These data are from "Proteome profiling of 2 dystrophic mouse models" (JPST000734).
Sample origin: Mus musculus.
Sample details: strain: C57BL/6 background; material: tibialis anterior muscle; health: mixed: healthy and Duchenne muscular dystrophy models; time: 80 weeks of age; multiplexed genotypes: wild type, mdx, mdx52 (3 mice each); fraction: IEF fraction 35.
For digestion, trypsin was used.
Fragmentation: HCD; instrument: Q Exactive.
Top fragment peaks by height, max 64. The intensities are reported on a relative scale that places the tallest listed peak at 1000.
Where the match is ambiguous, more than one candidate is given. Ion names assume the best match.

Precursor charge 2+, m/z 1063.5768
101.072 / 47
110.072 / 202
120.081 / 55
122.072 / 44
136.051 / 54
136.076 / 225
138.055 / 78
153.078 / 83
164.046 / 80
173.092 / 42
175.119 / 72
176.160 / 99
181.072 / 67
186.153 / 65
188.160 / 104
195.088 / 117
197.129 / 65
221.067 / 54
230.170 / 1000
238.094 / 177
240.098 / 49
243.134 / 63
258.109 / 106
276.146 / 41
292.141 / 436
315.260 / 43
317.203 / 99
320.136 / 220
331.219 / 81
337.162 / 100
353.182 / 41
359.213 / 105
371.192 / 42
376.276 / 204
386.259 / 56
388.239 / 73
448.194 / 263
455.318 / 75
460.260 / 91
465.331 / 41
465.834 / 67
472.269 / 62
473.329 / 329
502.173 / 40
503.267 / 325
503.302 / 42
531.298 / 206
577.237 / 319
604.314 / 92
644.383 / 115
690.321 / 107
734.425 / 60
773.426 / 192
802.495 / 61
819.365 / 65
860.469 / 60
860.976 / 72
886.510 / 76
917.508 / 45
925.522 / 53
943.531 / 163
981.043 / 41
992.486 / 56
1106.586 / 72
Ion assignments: b1 +(+229.16)-S at 317.203; b2 +A at 388.239; b3 +D at 503.267; b4 +T at 604.314; b7 +LW(+31.99)G at 992.486; b11²⁺ at 860.469; b13²⁺ +LQ at 981.043; immonium Q at 101.072; immonium F at 120.081; tag ion at 230.170; b11²⁺ iso1 at 860.976
Proposed peptide: (+229.16)-SADTLW(+31.99)GIQK(+229.16)ELQF
Match confidence: speculative, 35%
Next best: (+229.16)-TERPAGQHTPYTLGRGR - speculative, 10%